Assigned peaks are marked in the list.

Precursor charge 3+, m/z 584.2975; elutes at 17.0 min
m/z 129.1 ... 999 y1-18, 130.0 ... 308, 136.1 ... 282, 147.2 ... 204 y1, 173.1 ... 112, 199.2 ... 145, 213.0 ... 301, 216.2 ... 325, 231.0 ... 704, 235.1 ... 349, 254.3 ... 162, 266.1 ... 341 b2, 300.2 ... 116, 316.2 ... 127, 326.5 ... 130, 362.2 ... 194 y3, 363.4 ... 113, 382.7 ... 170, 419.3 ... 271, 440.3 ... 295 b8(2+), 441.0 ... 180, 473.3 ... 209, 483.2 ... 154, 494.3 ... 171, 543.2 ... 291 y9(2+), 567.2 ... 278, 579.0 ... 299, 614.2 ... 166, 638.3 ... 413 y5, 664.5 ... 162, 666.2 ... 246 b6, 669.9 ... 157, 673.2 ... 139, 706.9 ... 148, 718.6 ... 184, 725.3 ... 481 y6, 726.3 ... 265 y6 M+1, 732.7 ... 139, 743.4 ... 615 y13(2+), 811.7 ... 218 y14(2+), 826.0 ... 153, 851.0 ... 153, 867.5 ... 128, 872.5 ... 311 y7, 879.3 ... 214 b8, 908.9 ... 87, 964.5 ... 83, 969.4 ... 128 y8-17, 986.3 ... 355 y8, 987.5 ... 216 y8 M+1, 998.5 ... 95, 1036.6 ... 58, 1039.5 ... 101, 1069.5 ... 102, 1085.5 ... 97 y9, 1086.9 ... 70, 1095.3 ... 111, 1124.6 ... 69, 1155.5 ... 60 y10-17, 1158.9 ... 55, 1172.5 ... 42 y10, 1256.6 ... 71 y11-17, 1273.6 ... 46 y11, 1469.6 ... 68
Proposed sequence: KHPDTSVNFSEFSKK
Confidence in the match: 0.99
Mods: none
Formula: C78H119N21O25
Theoretical neutral mass: 1749.8686 Da
Mass error: +1.2 ppm
Explained intensity: 45%
Bond coverage: 11 of 14
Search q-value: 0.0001
Stretches of unproven order: P3-D4, E11-F12, S13-K14

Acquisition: The sample is from Xenopus laevis. Sample details: material: egg extract; extract: biotinylated H3.3 N-terminal tail peptide pull-down, streptavidin beads. The enzyme used for digestion was trypsin. Instrument = Orbitrap Fusion; fragmentation = HCD. Fragment masses are of low resolution, good to about 0.5 m/z.